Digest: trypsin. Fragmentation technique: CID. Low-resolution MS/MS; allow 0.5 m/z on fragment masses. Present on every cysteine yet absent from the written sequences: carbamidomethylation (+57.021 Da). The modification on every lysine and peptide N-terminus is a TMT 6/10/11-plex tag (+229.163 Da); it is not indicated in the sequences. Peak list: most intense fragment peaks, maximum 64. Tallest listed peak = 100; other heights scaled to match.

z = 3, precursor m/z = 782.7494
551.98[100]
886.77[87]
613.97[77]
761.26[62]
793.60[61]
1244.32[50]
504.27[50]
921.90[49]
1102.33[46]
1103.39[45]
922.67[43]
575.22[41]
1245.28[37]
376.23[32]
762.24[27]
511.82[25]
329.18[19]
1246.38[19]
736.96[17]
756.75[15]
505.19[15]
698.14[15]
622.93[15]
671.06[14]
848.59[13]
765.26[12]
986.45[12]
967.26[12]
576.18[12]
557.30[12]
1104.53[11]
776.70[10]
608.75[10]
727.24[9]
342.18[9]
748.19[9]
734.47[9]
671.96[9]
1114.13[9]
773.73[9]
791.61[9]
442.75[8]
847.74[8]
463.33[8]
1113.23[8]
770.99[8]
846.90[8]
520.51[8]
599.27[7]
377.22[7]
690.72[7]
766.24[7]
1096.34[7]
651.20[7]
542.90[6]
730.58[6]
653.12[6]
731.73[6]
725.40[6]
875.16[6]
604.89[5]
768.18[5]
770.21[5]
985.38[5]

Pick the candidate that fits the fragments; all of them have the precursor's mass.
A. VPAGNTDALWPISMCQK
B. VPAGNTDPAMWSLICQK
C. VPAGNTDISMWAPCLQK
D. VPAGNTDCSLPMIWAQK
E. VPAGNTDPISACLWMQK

Answer: D

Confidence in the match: 0.99
Ions assigned: 329.18: b1, 376.23: y1, 377.22: y1 13C, 442.75: b7++, 504.27: y2, 505.19: y2 13C, 551.98: y7++, 557.30: b9-H2O++ or y3-H2O, 575.22: y3, 576.18: y3 13C, 599.27: y8-H2O++, 608.75: y8++, 613.97: b10-H2O++, 622.93: b10++, 651.20: b5-NH3, 671.06: b11++, 736.96: b12++, 761.26: y4, 762.24: y4 13C, 776.70: prec-H2O+++, 793.60: b13++, 886.77: b14++, 921.90: b15++, 986.45: b16++, 1102.33: y7, 1244.32: b10, 1245.28: b10 13C